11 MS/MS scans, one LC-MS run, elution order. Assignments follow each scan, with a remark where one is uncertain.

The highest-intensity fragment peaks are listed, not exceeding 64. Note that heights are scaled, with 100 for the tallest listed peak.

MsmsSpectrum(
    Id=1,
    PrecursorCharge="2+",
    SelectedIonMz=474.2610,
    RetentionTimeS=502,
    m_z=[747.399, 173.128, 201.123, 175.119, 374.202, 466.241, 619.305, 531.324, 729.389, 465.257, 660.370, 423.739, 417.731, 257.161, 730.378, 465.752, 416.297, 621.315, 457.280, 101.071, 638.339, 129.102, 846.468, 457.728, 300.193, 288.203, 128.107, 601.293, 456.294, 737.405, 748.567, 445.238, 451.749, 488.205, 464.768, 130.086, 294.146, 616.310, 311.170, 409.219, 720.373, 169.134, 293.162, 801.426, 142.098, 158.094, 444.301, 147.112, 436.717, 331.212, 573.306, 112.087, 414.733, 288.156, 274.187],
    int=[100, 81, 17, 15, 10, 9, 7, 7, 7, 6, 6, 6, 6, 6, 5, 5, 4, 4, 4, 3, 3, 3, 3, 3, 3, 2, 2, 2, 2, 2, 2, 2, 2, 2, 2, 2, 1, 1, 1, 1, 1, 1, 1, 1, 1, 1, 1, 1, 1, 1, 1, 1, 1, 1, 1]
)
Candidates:
#1 TVSEDRLK	almost certain, 99%
Explained peaks:
y1 147.11
y3 416.30
y4 531.32
y5 660.37
y6 747.40
y6++ 374.20
y7 846.47
y7++ 423.74
b2 201.12
b3 288.16
y1-H2O 129.10
y1-NH3 130.09
y4-H2O++ 257.16
y6-H2O 729.39
y6-NH3 730.38
y7-H2O++ 414.73
a2 173.13
prec-H2O++ 465.26
prec-NH3++ 465.75
imm(R-NH3) 112.09

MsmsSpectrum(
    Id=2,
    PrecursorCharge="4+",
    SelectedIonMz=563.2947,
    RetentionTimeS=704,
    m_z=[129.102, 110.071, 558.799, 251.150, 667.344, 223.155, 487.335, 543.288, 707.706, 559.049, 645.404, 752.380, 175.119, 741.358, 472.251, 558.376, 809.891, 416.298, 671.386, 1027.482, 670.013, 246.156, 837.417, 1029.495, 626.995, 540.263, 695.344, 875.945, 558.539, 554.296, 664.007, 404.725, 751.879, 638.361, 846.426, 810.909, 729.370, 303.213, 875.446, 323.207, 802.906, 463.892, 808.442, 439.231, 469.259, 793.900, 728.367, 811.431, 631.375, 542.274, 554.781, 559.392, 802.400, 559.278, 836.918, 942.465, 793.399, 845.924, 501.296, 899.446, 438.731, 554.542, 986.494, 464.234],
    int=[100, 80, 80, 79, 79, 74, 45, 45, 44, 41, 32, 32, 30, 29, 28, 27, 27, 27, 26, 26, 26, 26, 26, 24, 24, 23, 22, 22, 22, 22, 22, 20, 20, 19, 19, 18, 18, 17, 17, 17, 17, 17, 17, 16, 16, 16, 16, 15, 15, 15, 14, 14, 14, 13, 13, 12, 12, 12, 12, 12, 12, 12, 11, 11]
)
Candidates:
#1 HLPGVKHCDVNIEHKAPEAR	highly likely, 90%
Explained peaks:
y1 175.12
y2 246.16
y4 472.25
y5 543.29
y6 671.39
y7 808.44
y7++ 404.73
y13++ 741.36
y14++ 809.89
y14+++ 540.26
y18+++ 667.34
b2 251.15
b15-NH3++ 845.92
a2 223.16
imm(H) 110.07
b15-NH3++ isotope 846.43

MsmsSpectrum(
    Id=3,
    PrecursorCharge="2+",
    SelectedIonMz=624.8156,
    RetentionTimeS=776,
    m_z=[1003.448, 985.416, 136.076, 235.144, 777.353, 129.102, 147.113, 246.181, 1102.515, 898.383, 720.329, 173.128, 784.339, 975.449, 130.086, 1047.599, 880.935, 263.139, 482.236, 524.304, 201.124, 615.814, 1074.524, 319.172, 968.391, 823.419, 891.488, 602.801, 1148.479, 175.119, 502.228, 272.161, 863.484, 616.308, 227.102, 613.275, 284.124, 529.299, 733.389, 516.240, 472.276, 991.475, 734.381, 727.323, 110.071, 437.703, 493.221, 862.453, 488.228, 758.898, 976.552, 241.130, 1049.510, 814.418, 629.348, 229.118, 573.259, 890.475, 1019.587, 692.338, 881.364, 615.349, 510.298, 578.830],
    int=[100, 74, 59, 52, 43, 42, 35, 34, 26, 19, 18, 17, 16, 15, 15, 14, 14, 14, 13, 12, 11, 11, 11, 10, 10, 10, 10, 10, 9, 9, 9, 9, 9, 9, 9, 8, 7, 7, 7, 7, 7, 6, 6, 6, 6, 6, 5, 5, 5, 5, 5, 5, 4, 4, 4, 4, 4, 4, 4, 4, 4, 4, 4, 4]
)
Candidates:
#1 TREEGFGPEVK	almost certain, 99%
Explained peaks:
y1 147.11
y2 246.18
y4 472.28
y5 529.30
y7 733.39
y9 991.48
b4 516.24
b5 573.26
b6 720.33
b7 777.35
b8++ 437.70
b9 1003.45
b9++ 502.23
b10 1102.52
y1-H2O 129.10
y1-NH3 130.09
b2-NH3 241.13
b9-H2O++ 493.22
a6 692.34
a9 975.45
a10 1074.52
prec-H2O++ 615.81
GPE internal 284.12
Apparently also in the isolation window: VYSNGNMYGSR, charge 2, m/z 624.28; its peaks: y1 175.12, b2 263.14, y3 319.17, y4 482.24, y5 613.28, y6 727.32, y7 784.34, y8 898.38, y9 985.42, y10 1148.48

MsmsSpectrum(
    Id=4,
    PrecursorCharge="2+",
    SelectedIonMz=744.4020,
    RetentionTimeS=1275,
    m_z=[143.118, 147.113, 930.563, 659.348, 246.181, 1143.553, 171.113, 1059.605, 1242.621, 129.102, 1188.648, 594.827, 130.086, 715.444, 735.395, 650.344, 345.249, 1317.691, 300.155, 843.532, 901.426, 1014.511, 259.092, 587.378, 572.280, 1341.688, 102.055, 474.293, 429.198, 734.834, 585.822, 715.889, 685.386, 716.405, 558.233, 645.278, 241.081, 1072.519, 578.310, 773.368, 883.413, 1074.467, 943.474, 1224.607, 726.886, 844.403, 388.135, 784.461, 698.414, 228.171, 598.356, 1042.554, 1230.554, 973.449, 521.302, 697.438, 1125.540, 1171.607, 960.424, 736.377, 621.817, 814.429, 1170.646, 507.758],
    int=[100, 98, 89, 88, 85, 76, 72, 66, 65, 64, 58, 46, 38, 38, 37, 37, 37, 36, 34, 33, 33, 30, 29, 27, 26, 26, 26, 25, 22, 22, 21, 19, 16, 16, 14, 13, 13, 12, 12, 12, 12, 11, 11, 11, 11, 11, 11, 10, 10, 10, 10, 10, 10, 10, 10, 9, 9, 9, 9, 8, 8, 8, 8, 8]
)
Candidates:
#1 GLEEESKQLEVVK	almost certain, 99%
Explained peaks:
y1 147.11
y2 246.18
y3 345.25
y4 474.29
y5 587.38
y7 843.53
y8 930.56
y9 1059.61
y10 1188.65
y10++ 594.83
y11 1317.69
y11++ 659.35
y12++ 715.89
b2 171.11
b3 300.16
b4 429.20
b6 645.28
b7 773.37
b8 901.43
b9 1014.51
b9++ 507.76
b10 1143.55
b10++ 572.28
b11 1242.62
b11++ 621.82
b12 1341.69
y1-H2O 129.10
y1-NH3 130.09
y2-H2O 228.17
y6-NH3 698.41
y9-H2O++ 521.30
y10-H2O 1170.65
y10-H2O++ 585.82
y11-H2O++ 650.34
b8-H2O 883.41
b10-H2O 1125.54
b11-H2O 1224.61
a2 143.12
prec-H2O++ 735.40
EE-H2O internal 241.08
EE internal 259.09
EEE internal 388.14
imm(E) 102.06

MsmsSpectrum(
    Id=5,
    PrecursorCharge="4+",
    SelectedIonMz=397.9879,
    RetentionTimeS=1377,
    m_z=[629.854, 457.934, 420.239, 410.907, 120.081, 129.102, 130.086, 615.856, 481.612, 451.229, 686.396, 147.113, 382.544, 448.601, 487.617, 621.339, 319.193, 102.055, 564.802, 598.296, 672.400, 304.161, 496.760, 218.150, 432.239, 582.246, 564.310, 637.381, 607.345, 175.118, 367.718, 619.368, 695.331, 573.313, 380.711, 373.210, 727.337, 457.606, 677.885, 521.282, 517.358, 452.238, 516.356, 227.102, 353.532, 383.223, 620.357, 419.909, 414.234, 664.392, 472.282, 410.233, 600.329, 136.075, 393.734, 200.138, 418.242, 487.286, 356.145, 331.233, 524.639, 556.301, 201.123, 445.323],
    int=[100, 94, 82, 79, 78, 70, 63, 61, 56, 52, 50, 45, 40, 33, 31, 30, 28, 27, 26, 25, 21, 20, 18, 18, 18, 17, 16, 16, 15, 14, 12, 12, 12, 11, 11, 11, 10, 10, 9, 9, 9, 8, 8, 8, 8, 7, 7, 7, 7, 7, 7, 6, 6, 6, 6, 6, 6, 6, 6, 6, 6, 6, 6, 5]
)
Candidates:
#1 RRLAERFESLLAK	highly likely, 90%
Explained peaks:
y1 147.11
y2 218.15
y3 331.23
b8+++ 353.53
b9++ 573.31
b9+++ 382.54
b10++ 629.85
b10+++ 420.24
b11++ 686.40
b11+++ 457.93
b12+++ 481.61
y1-H2O 129.10
y1-NH3 130.09
y2-H2O 200.14
y2-NH3 201.12
b6-NH3++ 383.22
b8-NH3++ 521.28
b9-H2O++ 564.31
b9-NH3++ 564.80
b10-NH3++ 621.34
b11-NH3++ 677.89
prec-NH3++++ 393.73
imm(E) 102.06
imm(F) 120.08
Apparently also in the isolation window: KRPAPSPEEFFER, charge 4, m/z 398.21; its peaks: y1 175.12, y2 304.16, y3 451.23, y4 598.30, b6 637.38, y5 727.34

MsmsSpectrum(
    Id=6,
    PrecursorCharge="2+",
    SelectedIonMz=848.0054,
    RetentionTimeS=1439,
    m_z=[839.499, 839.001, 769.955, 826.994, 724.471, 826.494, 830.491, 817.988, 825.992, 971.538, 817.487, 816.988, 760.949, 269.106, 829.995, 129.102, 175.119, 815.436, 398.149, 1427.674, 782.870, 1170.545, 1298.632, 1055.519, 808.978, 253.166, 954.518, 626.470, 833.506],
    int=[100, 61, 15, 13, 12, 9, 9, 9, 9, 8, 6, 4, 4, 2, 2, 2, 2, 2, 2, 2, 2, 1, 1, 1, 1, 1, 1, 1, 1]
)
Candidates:
#1 LRLLIDRINQTPSR	about even, 60%
Explained peaks:
y1 175.12
y7 815.44
y8 971.54
b6 724.47
b13++ 760.95
y8-NH3 954.52
b2-NH3 253.17
prec-H2O++ 839.00
prec-NH3++ 839.50

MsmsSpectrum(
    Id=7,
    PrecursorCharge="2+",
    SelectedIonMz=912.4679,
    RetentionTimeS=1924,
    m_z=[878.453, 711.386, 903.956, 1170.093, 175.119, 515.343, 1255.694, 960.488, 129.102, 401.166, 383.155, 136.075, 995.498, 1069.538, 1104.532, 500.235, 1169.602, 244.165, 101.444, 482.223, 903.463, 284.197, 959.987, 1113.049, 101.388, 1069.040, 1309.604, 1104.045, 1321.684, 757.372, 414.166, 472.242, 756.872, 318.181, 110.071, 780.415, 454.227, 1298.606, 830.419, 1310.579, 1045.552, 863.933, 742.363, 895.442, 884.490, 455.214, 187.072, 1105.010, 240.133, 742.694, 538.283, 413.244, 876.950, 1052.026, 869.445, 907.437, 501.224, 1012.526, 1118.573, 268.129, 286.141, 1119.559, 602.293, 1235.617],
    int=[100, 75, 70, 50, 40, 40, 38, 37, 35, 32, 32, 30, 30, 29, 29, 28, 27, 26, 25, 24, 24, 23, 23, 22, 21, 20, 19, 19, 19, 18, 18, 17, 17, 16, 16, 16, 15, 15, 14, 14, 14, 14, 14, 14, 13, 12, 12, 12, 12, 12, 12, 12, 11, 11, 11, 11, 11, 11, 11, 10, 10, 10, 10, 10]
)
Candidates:
#1 IGIEITDSPYVVTNM[+15.9949]R	highly likely, 90%
Explained peaks:
y1 175.12
y8 995.50
y11 1298.61
b3 284.20
b4 413.24
prec-H2O++ 903.46
prec-NH3++ 903.96
imm(Y) 136.08
Apparently also in the isolation window: EGVDVVFAYPGGASMPIHQALSHQPK, charge 3, m/z 912.46; its peaks: b2 187.07, y2 244.17, b3 286.14, b4 401.17, b5 500.24, y9 1045.55, y11 1255.69

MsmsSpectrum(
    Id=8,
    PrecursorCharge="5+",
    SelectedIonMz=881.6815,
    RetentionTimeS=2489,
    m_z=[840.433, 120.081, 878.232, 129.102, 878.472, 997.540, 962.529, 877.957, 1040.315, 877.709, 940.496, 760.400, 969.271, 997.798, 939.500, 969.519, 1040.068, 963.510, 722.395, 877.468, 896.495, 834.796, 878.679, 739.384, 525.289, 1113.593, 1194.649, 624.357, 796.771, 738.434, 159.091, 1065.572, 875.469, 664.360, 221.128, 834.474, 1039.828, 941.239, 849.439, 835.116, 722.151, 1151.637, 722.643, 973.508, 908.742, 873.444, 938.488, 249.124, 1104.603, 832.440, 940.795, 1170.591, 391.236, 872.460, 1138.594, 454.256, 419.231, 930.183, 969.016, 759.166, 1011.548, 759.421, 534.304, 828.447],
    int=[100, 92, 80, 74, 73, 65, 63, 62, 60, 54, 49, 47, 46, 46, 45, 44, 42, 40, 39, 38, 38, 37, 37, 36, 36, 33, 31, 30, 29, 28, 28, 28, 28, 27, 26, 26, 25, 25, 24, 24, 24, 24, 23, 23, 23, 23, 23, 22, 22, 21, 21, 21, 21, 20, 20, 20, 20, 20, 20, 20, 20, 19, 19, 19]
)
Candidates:
#1 FTGLLIEHFEGKFPTWLSPEQVRVLPISDKVTDVAAAHR	highly likely, 90%
Explained peaks:
y4 454.26
y5 525.29
y6 624.36
y7 739.38
y8 840.43
y9 939.50
y10++ 534.30
y22++ 1194.65
y22+++ 796.77
y23+++ 834.47
y24+++ 896.50
y25+++ 930.18
y26+++ 962.53
y27+++ 1011.55
b2 249.12
b4 419.23
b13++ 760.40
a2 221.13
a4 391.24
imm(F) 120.08
imm(W) 159.09
y9 isotope 940.50

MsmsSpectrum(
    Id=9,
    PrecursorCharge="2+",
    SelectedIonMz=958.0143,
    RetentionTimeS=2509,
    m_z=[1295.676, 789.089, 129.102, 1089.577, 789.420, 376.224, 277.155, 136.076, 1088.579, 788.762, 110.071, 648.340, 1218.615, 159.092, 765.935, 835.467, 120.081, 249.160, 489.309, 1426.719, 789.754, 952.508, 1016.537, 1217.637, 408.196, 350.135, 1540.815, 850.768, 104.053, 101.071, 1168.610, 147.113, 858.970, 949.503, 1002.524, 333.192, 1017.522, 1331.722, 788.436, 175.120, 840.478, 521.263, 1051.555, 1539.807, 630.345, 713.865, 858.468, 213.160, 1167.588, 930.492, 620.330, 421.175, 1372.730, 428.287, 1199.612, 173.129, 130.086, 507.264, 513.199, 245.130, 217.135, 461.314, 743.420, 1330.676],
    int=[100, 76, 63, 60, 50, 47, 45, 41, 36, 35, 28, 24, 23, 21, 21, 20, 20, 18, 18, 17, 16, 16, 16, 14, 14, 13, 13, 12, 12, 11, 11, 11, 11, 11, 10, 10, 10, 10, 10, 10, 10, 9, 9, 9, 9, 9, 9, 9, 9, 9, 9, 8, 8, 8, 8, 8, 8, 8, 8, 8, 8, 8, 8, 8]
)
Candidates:
#1 YLVLMPFTDQFGISRK	highly likely, 90%
Explained peaks:
y1 147.11
y9 1051.56
y11 1295.68
y11++ 648.34
y12 1426.72
y12++ 713.87
y13 1539.81
b2 277.16
b3 376.22
b4 489.31
y1-H2O 129.10
y1-NH3 130.09
a2 249.16
a4 461.31
prec-NH3++ 949.50
imm(Q) 101.07
imm(M) 104.05
imm(F) 120.08
imm(Y) 136.08
y13 isotope 1540.82

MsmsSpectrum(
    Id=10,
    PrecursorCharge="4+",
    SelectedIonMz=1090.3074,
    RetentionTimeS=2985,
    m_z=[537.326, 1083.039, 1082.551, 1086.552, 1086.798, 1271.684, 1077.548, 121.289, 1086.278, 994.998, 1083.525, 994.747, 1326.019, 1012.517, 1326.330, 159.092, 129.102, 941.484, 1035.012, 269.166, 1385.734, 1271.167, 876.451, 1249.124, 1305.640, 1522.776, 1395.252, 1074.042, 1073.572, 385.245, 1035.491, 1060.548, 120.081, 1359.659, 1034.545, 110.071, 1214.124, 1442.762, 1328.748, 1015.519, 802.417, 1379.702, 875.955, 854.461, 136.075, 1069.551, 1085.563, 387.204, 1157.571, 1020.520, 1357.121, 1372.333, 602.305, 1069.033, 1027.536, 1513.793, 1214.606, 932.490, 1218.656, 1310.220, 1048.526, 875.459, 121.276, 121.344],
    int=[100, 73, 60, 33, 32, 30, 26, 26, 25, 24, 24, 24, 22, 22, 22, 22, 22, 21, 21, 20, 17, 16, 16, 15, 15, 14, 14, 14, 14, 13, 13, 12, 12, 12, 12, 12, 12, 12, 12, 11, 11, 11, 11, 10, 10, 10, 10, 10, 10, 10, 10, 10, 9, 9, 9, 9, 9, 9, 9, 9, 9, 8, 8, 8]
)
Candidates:
#1 LGITPQEHVNNITGQFLALWDRLGISNDGWASTTDPRHK	about even, 60%
Explained peaks:
y4 537.33
y4++ 269.17
y7 854.46
y8 941.48
y9 1012.52
b4 385.25
b8 876.45
b11++ 602.31
b16++ 875.46
y1-H2O 129.10
b19-NH3++ 1015.52
b25-NH3++ 1385.73
imm(H) 110.07
imm(F) 120.08
imm(W) 159.09
b16++ isotope 875.96

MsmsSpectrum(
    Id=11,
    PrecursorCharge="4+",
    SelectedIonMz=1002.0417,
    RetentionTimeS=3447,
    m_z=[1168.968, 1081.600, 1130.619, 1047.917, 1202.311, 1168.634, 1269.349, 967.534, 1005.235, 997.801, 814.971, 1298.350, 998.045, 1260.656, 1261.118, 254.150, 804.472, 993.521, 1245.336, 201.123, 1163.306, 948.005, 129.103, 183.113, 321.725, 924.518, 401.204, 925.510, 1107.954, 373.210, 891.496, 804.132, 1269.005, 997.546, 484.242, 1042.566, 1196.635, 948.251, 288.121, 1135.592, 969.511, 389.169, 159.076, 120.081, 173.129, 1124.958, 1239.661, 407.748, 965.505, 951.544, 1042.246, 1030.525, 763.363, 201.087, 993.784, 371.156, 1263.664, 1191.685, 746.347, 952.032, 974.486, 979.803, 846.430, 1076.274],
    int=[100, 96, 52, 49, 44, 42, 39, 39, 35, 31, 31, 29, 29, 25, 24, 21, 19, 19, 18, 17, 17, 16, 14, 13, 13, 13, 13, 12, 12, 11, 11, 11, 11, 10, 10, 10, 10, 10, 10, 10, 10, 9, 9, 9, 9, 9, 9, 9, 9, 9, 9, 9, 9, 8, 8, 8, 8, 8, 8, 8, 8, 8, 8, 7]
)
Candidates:
#1 ISAETNFTQIEVFDIVQRAVDIISSTLAEGDRVVIR	highly likely, 90%
Explained peaks:
y5++ 321.73
y7++ 407.75
y15++ 814.97
y22+++ 804.13
y24+++ 891.50
y25+++ 924.52
y26+++ 967.53
y27+++ 1005.24
y28+++ 1047.92
y29+++ 1081.60
y30+++ 1130.62
y31+++ 1168.63
y32+++ 1202.31
y33+++ 1245.34
y34+++ 1269.01
b2 201.12
b4 401.20
b7 763.36
b2-H2O 183.11
b3-H2O 254.15
b5-H2O 484.24
a2 173.13
a4 373.21
SA internal 159.08
AE internal 201.09
SAE internal 288.12
SAET internal 389.17
imm(F) 120.08
y22+++ isotope 804.47
y31+++ isotope 1168.97
y34+++ isotope 1269.35

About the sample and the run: Species: Akkermansia muciniphila ATCC BAA-835. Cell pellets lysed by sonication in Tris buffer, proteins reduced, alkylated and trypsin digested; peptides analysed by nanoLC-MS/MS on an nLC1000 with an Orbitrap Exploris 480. Sample details: strain: MucT (ATCC BAA-835); material: cells; medium: basal medium; treatment: vehicle control; time: 21 h. Enzyme: trypsin. Peptides were fragmented with HCD and the spectra were recorded on Orbitrap Exploris 480.